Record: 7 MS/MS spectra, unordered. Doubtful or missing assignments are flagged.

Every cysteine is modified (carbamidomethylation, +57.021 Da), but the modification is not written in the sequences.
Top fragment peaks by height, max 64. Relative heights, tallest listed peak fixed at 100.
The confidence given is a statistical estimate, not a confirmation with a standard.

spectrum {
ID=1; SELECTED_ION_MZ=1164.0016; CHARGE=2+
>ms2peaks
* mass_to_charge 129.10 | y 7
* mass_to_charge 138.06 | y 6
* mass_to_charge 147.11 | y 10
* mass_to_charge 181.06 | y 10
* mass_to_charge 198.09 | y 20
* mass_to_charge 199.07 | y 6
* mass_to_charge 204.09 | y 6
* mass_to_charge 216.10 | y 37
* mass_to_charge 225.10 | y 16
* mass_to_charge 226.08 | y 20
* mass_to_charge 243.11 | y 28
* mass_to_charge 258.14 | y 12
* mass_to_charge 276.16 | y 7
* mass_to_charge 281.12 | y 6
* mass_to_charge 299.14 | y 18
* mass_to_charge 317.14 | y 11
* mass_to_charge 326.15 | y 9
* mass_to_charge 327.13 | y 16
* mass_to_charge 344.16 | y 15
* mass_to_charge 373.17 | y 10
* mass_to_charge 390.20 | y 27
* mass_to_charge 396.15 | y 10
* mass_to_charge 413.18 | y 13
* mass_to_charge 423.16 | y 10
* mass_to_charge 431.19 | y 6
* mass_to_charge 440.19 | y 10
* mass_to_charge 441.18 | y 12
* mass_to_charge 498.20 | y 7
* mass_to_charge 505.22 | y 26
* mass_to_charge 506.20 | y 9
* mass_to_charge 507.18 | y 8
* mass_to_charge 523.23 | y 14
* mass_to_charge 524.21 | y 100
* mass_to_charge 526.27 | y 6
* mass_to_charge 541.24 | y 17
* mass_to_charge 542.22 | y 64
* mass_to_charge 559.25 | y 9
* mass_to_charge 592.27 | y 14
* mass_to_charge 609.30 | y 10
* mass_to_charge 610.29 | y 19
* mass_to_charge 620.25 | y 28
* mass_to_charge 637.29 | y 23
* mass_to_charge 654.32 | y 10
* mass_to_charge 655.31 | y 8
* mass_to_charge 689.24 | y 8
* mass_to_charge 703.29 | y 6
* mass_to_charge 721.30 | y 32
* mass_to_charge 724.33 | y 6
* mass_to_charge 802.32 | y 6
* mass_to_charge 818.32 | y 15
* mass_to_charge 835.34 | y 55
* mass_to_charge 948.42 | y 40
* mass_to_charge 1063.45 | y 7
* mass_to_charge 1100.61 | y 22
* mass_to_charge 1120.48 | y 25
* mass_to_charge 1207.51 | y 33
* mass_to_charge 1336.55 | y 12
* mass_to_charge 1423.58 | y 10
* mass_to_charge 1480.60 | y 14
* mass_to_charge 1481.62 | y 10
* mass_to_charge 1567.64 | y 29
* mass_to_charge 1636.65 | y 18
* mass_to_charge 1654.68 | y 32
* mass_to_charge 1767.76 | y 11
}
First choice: QNTNTISSGSESGDINTDDNEK with an M+1 precursor
How sure: very strong, 99%
Backbone bonds with an ion: 19 of 21
Stretches of unproven order: Q1-N2, N4-T5
What each peak is:
- 542.22: b5-17
- 835.34: y7
- 948.42: y8
- 216.10: internal NT
- 1207.51: y11
- 1654.68: y16
- 721.30: y6
- 1567.64: y15
- 243.11: b2
- 620.25: y5
- 390.20: y3
- 505.22: y4
- 1120.48: y10
- 226.08: b2-17
- 198.09: internal NT-18
- 1636.65: y16-18
- 299.14: internal TNT-18
- 541.24: b5-18
- 327.13: b3-17
- 225.10: b2-18
- 344.16: b3
- 818.32: y7-17
- 1480.60: y14
- 1336.55: y12
- 258.14: y2-18
- 441.18: b4-17
- 317.14: internal TNT
- 1767.76: y17
- 654.32: b6-18
- 147.11: y1
- 1423.58: y13
- 440.19: b4-18
- 373.17: y3-17
- 326.15: b3-18
- 559.25: b5
- 655.31: b6-17
- 129.10: y1-18
- 276.16: y2
- 1063.45: y9
- 703.29: y6-18
- 431.19: internal NTNT

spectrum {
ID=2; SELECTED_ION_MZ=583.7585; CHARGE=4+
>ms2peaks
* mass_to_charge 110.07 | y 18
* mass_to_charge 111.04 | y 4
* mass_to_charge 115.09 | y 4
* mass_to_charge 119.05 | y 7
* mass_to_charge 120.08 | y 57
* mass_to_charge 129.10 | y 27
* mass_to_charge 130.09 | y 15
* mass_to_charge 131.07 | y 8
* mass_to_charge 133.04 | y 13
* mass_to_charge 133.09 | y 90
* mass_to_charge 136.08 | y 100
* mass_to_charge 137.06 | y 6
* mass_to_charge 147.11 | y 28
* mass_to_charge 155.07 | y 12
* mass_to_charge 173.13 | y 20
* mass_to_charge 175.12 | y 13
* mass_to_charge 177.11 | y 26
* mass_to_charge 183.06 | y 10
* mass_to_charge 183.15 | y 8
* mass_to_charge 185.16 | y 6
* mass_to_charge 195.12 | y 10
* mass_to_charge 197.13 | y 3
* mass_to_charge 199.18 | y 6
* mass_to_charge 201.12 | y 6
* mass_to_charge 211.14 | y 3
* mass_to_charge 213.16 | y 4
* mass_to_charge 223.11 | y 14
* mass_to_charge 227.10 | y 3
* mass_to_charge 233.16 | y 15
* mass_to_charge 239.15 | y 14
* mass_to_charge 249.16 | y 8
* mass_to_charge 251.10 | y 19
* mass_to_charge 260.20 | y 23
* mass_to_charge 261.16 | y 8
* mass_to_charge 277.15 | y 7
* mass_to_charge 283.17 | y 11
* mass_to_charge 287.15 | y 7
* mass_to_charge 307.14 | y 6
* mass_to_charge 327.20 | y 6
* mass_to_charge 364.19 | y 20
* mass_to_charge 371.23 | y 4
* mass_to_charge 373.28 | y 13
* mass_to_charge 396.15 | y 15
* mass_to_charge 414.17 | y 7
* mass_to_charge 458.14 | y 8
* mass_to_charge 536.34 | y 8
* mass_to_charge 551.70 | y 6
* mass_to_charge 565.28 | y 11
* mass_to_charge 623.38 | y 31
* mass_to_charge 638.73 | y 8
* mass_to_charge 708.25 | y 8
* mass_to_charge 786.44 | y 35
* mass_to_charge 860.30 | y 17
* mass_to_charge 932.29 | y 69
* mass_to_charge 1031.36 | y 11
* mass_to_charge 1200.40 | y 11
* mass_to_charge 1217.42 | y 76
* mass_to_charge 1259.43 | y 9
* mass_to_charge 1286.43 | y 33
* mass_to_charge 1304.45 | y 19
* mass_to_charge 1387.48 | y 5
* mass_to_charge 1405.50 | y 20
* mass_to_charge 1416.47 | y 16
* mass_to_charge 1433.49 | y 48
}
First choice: CTNFQQDVADSEIYSYLLK with a calcium ion in place of two protons (+37.947 Da); the site is not settled
How sure: strong, 90%
What each peak is:
- 136.08: imm(Y)
- 1217.42: b10
- 932.29: b7
- 120.08: imm(F)
- 1433.49: b12
- 786.44: y6
- 1286.43: b11-18
- 623.38: y5
- 147.11: y1
- 129.10: y1-18
- 260.20: y2
- 1405.50: a12
- 364.19: internal IYS
- 251.10: internal YS
- 1304.45: b11
- 1416.47: b12-17
- 130.09: y1-17
- 396.15: internal YSY-18
- 223.11: internal YS-28
- 373.28: y3
- 133.04: a1
- 1200.40: b10-17
- 1031.36: b8
- 536.34: y4
- 249.16: internal IY-28
- 277.15: internal IY
- 414.17: internal YSY

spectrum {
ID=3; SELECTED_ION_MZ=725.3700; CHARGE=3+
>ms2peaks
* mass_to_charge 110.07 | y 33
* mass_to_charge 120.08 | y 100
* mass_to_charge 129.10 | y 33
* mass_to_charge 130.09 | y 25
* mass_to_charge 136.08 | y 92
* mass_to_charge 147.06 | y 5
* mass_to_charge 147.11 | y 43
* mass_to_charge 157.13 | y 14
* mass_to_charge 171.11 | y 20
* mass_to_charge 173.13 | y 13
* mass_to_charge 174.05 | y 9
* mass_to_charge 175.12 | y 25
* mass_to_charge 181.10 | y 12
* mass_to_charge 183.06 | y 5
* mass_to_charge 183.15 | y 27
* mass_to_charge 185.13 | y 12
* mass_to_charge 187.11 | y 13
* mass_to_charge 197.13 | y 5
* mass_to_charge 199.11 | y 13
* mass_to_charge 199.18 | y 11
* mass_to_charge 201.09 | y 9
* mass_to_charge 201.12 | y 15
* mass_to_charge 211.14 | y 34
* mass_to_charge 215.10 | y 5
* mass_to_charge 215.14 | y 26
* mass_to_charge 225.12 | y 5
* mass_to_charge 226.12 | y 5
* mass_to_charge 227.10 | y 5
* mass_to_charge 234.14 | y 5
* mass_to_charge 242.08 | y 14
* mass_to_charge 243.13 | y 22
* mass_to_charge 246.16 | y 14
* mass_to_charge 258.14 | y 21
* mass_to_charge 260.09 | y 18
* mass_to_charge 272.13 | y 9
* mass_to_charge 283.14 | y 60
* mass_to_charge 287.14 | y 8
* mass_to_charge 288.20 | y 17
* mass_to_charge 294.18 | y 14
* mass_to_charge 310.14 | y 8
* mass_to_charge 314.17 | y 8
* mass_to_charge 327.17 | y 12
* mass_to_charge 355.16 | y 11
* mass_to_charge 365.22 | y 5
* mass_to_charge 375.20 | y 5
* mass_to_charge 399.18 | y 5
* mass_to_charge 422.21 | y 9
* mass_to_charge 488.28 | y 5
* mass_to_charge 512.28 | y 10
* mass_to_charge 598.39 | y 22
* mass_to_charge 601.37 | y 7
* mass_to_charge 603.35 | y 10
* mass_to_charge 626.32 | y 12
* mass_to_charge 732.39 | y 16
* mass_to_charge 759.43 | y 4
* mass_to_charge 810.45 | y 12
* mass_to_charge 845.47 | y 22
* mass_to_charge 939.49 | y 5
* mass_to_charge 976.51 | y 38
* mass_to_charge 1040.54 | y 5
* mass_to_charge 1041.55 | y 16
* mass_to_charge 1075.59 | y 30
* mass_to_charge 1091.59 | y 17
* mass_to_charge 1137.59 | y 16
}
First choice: ELIEQLTAGGDSAESALLEAR with an M+1 precursor
How sure: strong, 85%
Backbone bonds with an ion: 7 of 20
Stretches of unproven order: E1-L2, I3-E14, S15-A16
What each peak is:
- 215.14: a2
- 175.12: y1
- 243.13: b2
- 246.16: y2
- 601.37: y5
- 375.20: y3
- 225.12: b2-18
- 488.28: y4
- 759.43: y7

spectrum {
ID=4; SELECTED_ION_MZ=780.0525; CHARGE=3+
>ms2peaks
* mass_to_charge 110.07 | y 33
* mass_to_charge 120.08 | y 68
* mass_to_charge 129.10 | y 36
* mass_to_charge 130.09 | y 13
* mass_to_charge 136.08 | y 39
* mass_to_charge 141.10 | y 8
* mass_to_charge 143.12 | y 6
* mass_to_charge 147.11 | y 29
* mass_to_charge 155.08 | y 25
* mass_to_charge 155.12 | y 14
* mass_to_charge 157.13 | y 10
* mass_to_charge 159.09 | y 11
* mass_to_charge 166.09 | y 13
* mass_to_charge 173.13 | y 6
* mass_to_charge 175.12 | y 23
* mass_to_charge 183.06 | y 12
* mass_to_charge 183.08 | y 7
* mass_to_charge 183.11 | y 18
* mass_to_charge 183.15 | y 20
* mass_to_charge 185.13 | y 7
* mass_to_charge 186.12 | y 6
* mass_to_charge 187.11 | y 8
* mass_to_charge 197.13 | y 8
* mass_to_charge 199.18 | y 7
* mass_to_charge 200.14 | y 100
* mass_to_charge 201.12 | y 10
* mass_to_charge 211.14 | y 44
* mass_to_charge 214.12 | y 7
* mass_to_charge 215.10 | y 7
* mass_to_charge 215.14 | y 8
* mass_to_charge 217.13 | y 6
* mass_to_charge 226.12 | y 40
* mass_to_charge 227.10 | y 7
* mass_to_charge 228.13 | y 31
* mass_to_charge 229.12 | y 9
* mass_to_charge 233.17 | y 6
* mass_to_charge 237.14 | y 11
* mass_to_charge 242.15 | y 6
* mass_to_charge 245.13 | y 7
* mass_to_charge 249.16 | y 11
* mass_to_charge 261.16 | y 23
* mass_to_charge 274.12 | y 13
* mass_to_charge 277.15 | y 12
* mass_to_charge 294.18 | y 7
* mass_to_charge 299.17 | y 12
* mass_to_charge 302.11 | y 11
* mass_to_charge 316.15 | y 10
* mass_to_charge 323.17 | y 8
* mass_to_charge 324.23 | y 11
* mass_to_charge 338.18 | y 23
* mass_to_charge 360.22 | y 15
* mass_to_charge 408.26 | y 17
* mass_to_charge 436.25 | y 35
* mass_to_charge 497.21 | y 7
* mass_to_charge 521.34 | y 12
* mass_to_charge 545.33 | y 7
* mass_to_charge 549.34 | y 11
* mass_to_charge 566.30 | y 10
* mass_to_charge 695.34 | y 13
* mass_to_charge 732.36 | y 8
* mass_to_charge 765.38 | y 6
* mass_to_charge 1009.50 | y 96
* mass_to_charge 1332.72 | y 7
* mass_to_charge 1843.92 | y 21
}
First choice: NIAYATHVM[+15.9949]ELLDEDFVVNK with an M+1 precursor
How sure: weak, 50%
What each peak is:
- 200.14: a2
- 120.08: imm(F)
- 136.08: imm(Y)
- 129.10: y1-18
- 110.07: imm(H)
- 228.13: b2
- 147.11: y1
- 261.16: y2
- 338.18: internal THV
- 360.22: y3
- 130.09: y1-17
- 299.17: b3

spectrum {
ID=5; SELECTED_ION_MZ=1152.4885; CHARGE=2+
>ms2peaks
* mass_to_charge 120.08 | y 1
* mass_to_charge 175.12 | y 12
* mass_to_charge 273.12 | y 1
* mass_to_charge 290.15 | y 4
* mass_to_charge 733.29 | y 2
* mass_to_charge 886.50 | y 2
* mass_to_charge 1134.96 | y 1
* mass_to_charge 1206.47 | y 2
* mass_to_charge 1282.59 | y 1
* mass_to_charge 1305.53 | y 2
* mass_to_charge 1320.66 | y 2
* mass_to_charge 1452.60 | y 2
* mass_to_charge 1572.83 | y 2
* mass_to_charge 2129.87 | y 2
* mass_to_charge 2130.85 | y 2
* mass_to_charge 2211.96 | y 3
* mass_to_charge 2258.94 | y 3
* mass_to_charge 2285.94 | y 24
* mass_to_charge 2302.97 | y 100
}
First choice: RECTGEQCGAGVFMAVMEDR with an M+1 precursor
How sure: strong, 90%
Backbone bonds with an ion: 7 of 19
Stretches of unproven order: R1-E6, Q7-C8, G9-G11, M14-E18
What each peak is:
- 2302.97: p
- 175.12: y1
- 290.15: y2
- 733.29: b6
- 1305.53: b12
- 1206.47: b11
- 1452.60: b13
- 120.08: imm(F)
- 1282.59: y12
- 273.12: y2-17

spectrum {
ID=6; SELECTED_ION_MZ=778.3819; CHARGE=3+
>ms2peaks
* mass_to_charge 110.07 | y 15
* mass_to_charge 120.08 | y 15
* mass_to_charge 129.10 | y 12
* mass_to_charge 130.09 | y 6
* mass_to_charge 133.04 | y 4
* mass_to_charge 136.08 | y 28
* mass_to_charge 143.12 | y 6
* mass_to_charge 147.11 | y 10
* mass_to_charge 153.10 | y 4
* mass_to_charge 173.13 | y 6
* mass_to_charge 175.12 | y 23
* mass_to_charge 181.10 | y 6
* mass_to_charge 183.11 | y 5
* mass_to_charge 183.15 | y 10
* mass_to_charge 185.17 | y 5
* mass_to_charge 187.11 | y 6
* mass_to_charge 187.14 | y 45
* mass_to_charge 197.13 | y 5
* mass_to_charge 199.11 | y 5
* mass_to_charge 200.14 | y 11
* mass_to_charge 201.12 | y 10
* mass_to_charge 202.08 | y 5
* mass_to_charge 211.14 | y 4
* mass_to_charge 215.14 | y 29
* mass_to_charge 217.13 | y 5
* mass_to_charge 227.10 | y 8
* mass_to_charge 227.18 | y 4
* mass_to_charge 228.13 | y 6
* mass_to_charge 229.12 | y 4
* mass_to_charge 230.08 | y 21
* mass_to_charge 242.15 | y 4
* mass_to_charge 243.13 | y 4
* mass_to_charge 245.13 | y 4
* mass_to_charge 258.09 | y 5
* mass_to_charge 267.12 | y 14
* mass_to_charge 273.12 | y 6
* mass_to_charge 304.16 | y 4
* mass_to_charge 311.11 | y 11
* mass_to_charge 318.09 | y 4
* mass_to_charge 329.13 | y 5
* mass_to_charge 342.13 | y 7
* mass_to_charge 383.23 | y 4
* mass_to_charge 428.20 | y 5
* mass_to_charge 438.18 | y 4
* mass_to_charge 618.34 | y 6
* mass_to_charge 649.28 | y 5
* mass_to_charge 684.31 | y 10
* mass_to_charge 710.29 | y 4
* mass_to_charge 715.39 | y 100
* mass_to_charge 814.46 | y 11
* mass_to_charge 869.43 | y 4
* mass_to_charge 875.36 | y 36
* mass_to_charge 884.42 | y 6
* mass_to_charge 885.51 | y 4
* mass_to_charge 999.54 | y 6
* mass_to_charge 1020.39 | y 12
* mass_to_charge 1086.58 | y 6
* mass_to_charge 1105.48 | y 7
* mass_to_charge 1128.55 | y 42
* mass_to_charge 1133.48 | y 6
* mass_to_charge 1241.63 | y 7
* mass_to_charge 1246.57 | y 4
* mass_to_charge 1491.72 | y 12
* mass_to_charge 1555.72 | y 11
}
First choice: YM[+15.9949]CPVTHDILSNAVPCAVIR with an M+1 precursor
How sure: very strong, 99%
Backbone bonds with an ion: 10 of 19
Stretches of unproven order: Y1-M2, C3-D8, C16-I19
What each peak is:
- 715.39: y6
- 136.08: imm(Y)
- 175.12: y1
- 110.07: imm(H)
- 1020.39: b8
- 814.46: y7
- 311.11: b2
- 1105.48: a9
- 1086.58: y10
- 273.12: internal SNA
- 999.54: y9
- 618.34: y5
- 1133.48: b9
- 428.20: internal AVPC
- 329.13: internal PCA
- 133.04: imm(C(cam))
- 885.51: y8
- 1246.57: b10

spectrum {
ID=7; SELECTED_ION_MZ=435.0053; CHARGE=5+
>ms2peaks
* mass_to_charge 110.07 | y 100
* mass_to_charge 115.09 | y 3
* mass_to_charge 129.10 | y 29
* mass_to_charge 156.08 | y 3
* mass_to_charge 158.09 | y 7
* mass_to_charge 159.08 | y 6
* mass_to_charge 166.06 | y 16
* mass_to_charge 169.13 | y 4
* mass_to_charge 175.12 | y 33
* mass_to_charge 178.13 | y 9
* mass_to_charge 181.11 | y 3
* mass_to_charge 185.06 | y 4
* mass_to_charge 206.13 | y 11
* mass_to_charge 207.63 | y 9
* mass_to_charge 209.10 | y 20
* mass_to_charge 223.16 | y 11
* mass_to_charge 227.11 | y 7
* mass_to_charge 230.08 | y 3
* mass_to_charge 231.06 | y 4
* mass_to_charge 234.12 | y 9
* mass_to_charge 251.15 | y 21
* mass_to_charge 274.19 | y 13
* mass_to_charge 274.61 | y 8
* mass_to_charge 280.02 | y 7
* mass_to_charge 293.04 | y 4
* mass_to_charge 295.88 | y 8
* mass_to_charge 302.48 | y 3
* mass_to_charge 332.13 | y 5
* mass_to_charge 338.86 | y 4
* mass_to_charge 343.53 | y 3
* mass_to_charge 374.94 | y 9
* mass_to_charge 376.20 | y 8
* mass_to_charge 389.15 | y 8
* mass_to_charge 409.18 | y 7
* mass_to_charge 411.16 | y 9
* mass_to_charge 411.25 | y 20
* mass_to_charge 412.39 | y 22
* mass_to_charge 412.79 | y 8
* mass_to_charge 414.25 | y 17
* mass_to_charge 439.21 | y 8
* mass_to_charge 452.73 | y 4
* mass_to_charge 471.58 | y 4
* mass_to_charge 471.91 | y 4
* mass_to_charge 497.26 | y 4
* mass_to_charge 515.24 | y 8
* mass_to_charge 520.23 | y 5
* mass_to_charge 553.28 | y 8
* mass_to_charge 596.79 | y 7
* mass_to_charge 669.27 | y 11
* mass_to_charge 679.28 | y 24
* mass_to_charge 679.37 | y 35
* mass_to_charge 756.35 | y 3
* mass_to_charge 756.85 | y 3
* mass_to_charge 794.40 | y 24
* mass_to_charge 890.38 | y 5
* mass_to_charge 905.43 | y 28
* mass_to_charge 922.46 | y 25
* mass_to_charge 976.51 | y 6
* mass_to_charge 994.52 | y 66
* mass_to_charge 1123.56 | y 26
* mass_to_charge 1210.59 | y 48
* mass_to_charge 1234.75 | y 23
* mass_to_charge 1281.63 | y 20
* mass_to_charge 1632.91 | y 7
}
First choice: LHNSAHDN[+0.9840]ASESRPQDHVR
How sure: strong, 85%
Runners-up: LHN[+0.9840]SAHDNASESRPQDHVR - very weak, 10%
These differ only in where the modification sits.
Backbone bonds with an ion: 10 of 18
Stretches of unproven order: N3-N8, S12-R13, P14-D16
What each peak is, assuming the first:
- 110.07: imm(H)
- 994.52: y8
- 1210.59: y10
- 175.12: y1
- 1123.56: y9
- 412.39: y18^5
- 251.15: b2
- 411.25: y3
- 209.10: internal AH
- 1281.63: y11
- 274.19: y2
- 223.16: a2
- 206.13: y3^2
- 411.16: internal SAHD
- 376.20: y6^2
- 553.28: y9-18^2
- 596.79: y10-18^2
- 158.09: y1-17
- 159.08: internal SA
- 976.51: y8-18
- 890.38: b8
- 231.06: internal DN[+0.9840]
- 181.11: internal AH-28

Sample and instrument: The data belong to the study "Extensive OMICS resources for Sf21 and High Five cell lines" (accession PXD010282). The study covers Spodoptera frugiperda and Trichoplusia ni. Digest: trypsin. Fragments with a clear isotope pattern were recalculated as singly charged ions.